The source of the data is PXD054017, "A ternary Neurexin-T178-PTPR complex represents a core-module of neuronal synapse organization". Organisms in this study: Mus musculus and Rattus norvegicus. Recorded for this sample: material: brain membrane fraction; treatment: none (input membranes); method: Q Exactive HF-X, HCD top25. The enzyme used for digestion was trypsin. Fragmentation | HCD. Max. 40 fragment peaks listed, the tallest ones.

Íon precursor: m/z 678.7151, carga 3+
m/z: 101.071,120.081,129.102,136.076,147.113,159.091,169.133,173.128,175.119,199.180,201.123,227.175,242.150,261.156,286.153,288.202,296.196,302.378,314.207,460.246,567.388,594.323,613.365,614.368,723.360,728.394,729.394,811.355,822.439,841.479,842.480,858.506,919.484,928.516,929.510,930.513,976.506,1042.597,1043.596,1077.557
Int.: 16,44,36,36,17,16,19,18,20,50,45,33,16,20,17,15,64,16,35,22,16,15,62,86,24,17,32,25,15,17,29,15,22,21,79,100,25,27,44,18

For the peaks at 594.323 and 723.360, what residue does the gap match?
Subtraction gives 129.037, which matches the residue mass of glutamate (E) (129.043).

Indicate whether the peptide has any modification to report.
No.

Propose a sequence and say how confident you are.
LLLQVYQVTGPVESFVNK
Estimated confidence: confident

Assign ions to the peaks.
101.071 → Q immonium
120.081 → F immonium
129.102 → y1-H2O
136.076 → Y immonium
147.113 → y1
199.180 → a2
227.175 → b2
261.156 → y2
460.246 → y8 2+
567.388 → b5
594.323 → y5
723.360 → y6
822.439 → y7
841.479 → b7-NH3
858.506 → b7
919.484 → y8
976.506 → y9
1077.557 → y10
Probable co-eluting peptide: LSLLSLDPVELR, 2+, precursor 677.90. Ions: y1 175.119, b2 201.123, y2 288.202, b3 314.207, y5 613.365, y6 728.394, y8 928.516